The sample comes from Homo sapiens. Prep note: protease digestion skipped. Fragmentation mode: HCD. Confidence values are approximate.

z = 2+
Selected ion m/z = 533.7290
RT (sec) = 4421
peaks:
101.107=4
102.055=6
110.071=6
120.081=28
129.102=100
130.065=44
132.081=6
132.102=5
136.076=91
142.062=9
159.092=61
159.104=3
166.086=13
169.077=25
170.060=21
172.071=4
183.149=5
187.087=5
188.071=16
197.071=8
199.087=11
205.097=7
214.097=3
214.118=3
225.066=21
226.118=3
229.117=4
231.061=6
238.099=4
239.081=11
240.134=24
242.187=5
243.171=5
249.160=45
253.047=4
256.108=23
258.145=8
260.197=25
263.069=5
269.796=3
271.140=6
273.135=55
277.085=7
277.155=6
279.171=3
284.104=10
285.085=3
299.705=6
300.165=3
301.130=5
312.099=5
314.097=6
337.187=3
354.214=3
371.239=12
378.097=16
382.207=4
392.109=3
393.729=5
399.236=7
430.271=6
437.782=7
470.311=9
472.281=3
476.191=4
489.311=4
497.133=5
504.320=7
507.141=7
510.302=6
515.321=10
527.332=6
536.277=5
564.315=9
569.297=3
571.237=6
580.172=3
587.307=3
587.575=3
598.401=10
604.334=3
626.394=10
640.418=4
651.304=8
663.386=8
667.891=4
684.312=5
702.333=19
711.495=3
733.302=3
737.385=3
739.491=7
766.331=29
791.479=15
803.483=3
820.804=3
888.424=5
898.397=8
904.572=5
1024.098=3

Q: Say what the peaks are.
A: y1 +I at 132.102 | y2 +K at 260.197 | y4 +M[Oxidation]E at 536.277 | y5 +D at 651.304 | y6 +D at 766.331 | b2 +NW at 301.130 | y2-H2O at 242.187 | y2-NH3 at 243.171 | y4-CH4SO at 472.281 | y5-CH4SO at 587.307 | y6-CH4SO at 702.333 | b2-NH3 at 284.104 | a2 at 273.135 | imm(K) at 101.107 | imm(E) at 102.055 | imm(W) at 159.092

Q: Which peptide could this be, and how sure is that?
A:
  NWDDM[Oxidation]EKI (very strong, 98%)

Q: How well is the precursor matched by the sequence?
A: By calculation the m/z is 533.7291, which means an error of -0.2 ppm.

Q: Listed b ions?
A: b2.